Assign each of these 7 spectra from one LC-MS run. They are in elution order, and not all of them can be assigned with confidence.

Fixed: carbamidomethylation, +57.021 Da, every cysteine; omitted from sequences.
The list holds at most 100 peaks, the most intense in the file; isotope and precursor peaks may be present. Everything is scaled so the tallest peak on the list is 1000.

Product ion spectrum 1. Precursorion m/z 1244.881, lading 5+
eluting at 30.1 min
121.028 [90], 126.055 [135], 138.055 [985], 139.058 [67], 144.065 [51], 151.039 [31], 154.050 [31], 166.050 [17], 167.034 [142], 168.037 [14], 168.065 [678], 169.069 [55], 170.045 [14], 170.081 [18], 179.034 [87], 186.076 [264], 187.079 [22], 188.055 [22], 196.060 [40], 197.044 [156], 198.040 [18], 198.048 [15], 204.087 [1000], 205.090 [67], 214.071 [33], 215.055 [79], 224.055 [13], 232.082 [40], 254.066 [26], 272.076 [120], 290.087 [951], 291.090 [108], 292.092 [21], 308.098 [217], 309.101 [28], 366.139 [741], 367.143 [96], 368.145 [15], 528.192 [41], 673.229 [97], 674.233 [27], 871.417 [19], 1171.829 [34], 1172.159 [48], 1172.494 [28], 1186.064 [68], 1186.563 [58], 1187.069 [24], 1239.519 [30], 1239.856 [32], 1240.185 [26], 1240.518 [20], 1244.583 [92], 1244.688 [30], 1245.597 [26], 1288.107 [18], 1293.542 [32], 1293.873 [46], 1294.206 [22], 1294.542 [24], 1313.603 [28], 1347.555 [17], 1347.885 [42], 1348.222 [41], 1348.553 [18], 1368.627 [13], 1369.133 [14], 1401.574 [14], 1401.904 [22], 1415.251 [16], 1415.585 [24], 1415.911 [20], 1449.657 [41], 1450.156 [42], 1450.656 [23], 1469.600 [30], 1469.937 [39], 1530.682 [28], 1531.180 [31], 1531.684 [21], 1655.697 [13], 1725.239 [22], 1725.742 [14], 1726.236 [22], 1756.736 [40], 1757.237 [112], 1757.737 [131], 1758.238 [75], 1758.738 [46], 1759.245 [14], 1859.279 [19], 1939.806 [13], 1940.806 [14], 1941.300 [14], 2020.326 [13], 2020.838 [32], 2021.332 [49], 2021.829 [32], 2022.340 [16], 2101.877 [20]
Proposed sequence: unidentified

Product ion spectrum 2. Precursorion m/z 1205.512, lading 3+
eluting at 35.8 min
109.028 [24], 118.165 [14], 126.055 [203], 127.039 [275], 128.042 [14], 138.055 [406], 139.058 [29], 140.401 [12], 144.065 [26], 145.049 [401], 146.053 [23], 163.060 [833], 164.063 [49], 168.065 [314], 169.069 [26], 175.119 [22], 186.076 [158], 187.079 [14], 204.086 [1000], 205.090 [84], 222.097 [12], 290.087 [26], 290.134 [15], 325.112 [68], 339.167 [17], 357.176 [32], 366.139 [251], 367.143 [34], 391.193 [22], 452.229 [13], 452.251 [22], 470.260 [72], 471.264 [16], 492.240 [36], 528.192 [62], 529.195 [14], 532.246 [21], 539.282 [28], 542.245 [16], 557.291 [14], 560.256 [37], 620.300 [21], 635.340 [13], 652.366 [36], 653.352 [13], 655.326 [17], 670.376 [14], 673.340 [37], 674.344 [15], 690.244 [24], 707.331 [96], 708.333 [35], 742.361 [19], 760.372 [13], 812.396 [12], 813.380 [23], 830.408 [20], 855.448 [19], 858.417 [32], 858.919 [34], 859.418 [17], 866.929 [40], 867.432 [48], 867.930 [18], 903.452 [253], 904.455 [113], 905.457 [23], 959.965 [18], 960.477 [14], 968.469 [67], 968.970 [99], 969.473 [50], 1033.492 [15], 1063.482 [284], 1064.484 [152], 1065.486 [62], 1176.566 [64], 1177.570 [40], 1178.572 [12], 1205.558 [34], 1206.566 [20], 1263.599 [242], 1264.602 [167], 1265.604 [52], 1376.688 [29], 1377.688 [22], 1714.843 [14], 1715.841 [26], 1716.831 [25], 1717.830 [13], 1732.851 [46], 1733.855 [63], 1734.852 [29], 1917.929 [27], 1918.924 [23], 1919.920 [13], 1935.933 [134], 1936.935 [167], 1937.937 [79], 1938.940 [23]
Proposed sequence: ELNISICPVSQTSER carrying about 1882 Da of N-glycan of unsettled composition
Certainty: probable
Identified fragments: 175.119 (y1), 391.193 (y3), 492.240 (y4), 620.300 (y5), 707.331 (y6), 903.452 (y8), 452.229 (y8++), 1063.482 (y9), 532.246 (y9++), 1176.566 (y10), 1263.599 (y11), 1376.688 (y12), 357.176 (b3), 470.260 (b4), 557.291 (b5), 670.376 (b6), 830.408 (b7), 339.167 (b3-H2O), 452.251 (b4-H2O), 539.282 (b5-H2O), 652.366 (b6-H2O), 653.352 (b6-NH3), 812.396 (b7-H2O), 813.380 (b7-NH3), 138.055 (ox HexNAc fragment), 144.065 (ox HexNAc fragment), 168.065 (ox HexNAc-2H2O), 186.076 (ox HexNAc-H2O), 204.086 (ox HexNAc), 366.139 (ox HexHexNAc), 528.192 (ox Hex2HexNAc), 866.929 (Y0++), 968.469 (Y1++), 1732.851 (Y0), 1935.933 (Y1), 139.058 (ox HexNAc fragment isotope), 169.069 (ox HexNAc-2H2O isotope), 187.079 (ox HexNAc-H2O isotope), 205.090 (ox HexNAc isotope), 367.143 (ox HexHexNAc isotope), 471.264 (b4 isotope), 529.195 (ox Hex2HexNAc isotope), 708.333 (y6 isotope), 867.432 (Y0++ isotope), 867.930 (Y0++ 2nd isotope), 904.455 (y8 isotope), 905.457 (y8 2nd isotope), 968.970 (Y1++ isotope), 969.473 (Y1++ 2nd isotope), 1064.484 (y9 isotope), 1065.486 (y9 2nd isotope), 1177.570 (y10 isotope), 1178.572 (y10 2nd isotope), 1264.602 (y11 isotope), 1265.604 (y11 2nd isotope), 1377.688 (y12 isotope), 1733.855 (Y0 isotope), 1734.852 (Y0 2nd isotope), 1936.935 (Y1 isotope), 1937.937 (Y1 2nd isotope), 1938.940 (Y1 3rd isotope)

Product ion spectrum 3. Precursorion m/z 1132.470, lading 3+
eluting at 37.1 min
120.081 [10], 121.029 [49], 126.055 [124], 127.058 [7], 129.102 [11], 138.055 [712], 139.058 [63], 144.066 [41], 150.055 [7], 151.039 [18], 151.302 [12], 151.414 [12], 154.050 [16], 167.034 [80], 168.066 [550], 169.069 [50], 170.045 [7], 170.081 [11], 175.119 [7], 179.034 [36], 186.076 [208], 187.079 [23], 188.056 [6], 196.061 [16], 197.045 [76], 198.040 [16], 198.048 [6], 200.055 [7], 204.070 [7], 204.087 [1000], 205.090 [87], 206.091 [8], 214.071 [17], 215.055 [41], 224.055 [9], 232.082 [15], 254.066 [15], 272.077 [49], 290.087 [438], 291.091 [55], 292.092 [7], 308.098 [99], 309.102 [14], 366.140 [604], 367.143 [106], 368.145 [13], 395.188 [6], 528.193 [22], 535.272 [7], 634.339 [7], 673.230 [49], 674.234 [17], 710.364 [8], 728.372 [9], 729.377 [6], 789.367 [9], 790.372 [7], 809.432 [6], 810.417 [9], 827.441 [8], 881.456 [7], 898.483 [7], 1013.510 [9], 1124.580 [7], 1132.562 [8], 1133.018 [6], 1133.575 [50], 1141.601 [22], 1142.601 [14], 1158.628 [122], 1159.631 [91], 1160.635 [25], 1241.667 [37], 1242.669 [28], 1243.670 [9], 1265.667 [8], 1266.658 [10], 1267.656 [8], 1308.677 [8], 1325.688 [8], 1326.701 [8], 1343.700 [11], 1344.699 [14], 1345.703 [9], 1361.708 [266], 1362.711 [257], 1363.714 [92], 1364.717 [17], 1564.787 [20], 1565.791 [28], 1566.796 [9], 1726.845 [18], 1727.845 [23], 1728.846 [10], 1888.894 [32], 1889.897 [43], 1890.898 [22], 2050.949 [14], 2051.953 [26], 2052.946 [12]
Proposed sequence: unknown

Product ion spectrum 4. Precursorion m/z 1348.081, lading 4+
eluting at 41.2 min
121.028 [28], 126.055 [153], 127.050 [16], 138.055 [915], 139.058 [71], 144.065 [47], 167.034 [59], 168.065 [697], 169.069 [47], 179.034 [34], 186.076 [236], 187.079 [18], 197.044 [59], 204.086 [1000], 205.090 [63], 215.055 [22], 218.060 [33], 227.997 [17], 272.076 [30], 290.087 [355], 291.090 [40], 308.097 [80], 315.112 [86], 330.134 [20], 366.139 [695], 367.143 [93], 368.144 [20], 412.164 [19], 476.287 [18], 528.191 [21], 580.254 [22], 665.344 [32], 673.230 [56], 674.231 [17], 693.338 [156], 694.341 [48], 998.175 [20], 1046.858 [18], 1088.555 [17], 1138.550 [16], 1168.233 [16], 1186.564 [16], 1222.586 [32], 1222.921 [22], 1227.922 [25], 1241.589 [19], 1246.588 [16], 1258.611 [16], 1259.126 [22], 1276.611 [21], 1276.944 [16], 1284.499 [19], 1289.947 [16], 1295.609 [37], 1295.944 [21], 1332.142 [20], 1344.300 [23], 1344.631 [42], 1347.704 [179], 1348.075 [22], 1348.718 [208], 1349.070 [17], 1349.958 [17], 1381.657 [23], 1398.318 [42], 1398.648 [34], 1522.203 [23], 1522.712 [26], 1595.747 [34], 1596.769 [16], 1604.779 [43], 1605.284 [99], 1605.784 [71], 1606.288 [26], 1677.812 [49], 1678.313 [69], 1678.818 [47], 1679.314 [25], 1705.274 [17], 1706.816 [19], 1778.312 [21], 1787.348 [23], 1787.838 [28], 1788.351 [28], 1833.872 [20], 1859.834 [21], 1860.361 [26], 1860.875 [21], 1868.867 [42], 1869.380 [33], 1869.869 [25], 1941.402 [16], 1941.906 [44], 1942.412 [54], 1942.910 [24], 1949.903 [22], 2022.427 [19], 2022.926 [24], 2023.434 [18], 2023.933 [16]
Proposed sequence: CGPPPAIPNALPASDVN(+2382.82)RTDFESHTTLK picked at isotope +1
Certainty: probable
Formula: C220H351N43O110S
Intensity explained: 72%
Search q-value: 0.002
Residues whose order the peaks leave open: C1-G2, P5-A6, P8-L11, P12-K28
Identified fragments: 218.060 (b2), 315.112 (b3), 412.164 (b4), 580.254 (b6), 693.338 (b7), 1088.555 (b11), 665.344 (a7), 138.055 (ox HexNAc fragment), 144.065 (ox HexNAc fragment), 168.065 (ox HexNAc-2H2O), 186.076 (ox HexNAc-H2O), 204.086 (ox HexNAc), 290.087 (ox NeuGc-H2O), 308.097 (ox NeuGc), 366.139 (ox HexHexNAc), 528.191 (ox Hex2HexNAc), 1186.564 (Y2+Fuc+++), 1604.779 (Y1++), 1677.812 (Y1+Fuc++), 1787.348 (Y3++), 476.287 (int PPPAI), 139.058 (ox HexNAc fragment isotope), 169.069 (ox HexNAc-2H2O isotope), 187.079 (ox HexNAc-H2O isotope), 205.090 (ox HexNAc isotope), 291.090 (ox NeuGc-H2O isotope), 367.143 (ox HexHexNAc isotope), 368.144 (ox HexHexNAc 2nd isotope), 694.341 (b7 isotope), 1605.284 (Y1++ isotope), 1605.784 (Y1++ 2nd isotope), 1606.288 (Y1++ 3rd isotope), 1678.313 (Y1+Fuc++ isotope), 1678.818 (Y1+Fuc++ 2nd isotope), 1679.314 (Y1+Fuc++ 3rd isotope), 1787.838 (Y3++ isotope), 1788.351 (Y3++ 2nd isotope)

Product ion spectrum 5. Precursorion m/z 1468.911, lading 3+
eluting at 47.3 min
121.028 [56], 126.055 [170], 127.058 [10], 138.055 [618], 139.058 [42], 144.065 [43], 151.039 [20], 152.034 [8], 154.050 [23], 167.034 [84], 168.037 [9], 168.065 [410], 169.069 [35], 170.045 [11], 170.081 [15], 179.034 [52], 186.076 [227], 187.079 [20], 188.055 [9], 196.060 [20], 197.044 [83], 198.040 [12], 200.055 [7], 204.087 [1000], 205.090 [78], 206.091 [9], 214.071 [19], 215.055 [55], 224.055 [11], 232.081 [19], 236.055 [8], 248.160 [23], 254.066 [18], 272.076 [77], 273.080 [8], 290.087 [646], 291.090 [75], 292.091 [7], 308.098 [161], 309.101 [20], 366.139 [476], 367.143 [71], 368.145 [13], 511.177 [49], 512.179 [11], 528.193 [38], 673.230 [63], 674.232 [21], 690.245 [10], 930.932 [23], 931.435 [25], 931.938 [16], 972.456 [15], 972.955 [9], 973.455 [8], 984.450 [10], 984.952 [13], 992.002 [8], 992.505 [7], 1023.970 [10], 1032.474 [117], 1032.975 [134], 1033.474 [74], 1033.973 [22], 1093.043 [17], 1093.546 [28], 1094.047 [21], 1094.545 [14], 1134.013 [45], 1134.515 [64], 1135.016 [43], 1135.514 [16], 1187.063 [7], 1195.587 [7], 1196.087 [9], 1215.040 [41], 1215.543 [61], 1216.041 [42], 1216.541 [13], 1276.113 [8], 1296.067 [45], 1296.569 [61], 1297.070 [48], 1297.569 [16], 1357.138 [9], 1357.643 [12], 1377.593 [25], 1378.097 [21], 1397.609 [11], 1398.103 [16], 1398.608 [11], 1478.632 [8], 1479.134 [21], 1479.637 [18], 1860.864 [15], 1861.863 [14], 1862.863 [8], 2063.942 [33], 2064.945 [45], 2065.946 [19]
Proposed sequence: not identified

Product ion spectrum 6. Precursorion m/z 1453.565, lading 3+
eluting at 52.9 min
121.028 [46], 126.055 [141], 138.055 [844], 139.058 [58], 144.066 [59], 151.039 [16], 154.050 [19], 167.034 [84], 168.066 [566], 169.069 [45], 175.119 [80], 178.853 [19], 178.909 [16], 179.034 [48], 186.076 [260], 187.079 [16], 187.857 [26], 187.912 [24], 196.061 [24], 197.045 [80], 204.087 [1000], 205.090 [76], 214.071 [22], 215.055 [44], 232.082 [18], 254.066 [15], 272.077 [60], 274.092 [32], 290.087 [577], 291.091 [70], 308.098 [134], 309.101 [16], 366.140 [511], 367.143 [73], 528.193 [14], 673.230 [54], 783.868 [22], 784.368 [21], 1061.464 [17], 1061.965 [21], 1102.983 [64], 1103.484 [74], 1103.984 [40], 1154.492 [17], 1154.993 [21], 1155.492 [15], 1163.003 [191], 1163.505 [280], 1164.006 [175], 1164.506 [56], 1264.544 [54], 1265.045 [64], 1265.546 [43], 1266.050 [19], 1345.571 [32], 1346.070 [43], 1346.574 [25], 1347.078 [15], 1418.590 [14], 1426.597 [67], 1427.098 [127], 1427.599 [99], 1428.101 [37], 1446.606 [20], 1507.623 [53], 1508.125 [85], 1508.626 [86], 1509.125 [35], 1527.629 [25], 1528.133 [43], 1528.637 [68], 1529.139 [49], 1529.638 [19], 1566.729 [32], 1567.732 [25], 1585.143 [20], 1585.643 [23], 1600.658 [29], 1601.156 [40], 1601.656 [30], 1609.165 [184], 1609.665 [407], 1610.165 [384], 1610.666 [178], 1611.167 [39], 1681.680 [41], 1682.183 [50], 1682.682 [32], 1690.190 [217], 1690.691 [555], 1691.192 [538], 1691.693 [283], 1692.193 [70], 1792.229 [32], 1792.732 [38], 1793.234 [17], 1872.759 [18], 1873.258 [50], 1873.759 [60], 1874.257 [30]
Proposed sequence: no confident match

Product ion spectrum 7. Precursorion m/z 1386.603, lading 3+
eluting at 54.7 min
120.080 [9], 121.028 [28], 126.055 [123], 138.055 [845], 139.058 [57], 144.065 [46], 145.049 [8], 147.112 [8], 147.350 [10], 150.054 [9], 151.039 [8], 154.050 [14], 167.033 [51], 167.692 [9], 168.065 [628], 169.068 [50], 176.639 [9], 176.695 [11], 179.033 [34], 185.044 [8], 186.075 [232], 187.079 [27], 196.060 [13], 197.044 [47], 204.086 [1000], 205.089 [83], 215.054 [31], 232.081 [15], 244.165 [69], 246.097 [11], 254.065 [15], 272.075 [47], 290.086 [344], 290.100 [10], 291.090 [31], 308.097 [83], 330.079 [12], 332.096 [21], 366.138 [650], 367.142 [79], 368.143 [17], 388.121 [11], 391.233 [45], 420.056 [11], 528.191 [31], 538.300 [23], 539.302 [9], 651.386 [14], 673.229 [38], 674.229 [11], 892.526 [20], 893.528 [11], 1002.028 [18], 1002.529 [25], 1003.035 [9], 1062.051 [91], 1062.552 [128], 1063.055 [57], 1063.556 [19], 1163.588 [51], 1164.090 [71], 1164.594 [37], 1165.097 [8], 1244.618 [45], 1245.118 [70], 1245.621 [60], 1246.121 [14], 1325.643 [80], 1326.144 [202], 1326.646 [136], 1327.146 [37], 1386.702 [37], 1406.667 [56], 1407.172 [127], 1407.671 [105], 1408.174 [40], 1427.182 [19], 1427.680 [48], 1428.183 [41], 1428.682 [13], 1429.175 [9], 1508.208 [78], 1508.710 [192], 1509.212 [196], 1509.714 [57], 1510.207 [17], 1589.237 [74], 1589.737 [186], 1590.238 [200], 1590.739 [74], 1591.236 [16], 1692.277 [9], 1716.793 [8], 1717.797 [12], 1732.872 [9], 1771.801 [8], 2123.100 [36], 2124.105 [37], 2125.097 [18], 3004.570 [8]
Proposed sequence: VREAN(+2236.76)LTEDQILFFPK picked at isotope +1
Certainty: probable
Formula: C172H274N28O89
Intensity explained: 75%
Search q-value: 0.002
Protein: Complement component C8 gamma chain (C8g, Q8VCG4)
Residues whose order the peaks leave open: V1-D9, Q10-I11, P15-K16
Identified fragments: 244.165 (y2), 391.233 (y3), 538.300 (y4), 651.386 (y5), 892.526 (y7), 138.055 (ox HexNAc fragment), 144.065 (ox HexNAc fragment), 168.065 (ox HexNAc-2H2O), 186.075 (ox HexNAc-H2O), 204.086 (ox HexNAc), 290.086 (ox NeuGc-H2O), 308.097 (ox NeuGc), 366.138 (ox HexHexNAc), 528.191 (ox Hex2HexNAc), 1062.051 (Y1++), 1163.588 (Y2++), 1244.618 (Y3++), 1325.643 (Y4++), 1406.667 (Y5++), 2123.100 (Y1), 139.058 (ox HexNAc fragment isotope), 169.068 (ox HexNAc-2H2O isotope), 187.079 (ox HexNAc-H2O isotope), 205.089 (ox HexNAc isotope), 291.090 (ox NeuGc-H2O isotope), 367.142 (ox HexHexNAc isotope), 368.143 (ox HexHexNAc 2nd isotope), 539.302 (y4 isotope), 893.528 (y7 isotope), 1062.552 (Y1++ isotope), 1063.055 (Y1++ 2nd isotope), 1063.556 (Y1++ 3rd isotope), 1164.090 (Y2++ isotope), 1164.594 (Y2++ 2nd isotope), 1165.097 (Y2++ 3rd isotope), 1245.118 (Y3++ isotope), 1245.621 (Y3++ 2nd isotope), 1246.121 (Y3++ 3rd isotope), 1326.144 (Y4++ isotope), 1326.646 (Y4++ 2nd isotope), 1327.146 (Y4++ 3rd isotope), 1407.172 (Y5++ isotope), 1407.671 (Y5++ 2nd isotope), 1408.174 (Y5++ 3rd isotope), 2124.105 (Y1 isotope), 2125.097 (Y1 2nd isotope)

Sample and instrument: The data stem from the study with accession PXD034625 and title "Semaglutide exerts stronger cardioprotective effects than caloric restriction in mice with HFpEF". This one is from Mus musculus. Recorded for this sample: material: blood plasma. Proteolysis was carried out with trypsin. Frag. method: HCD.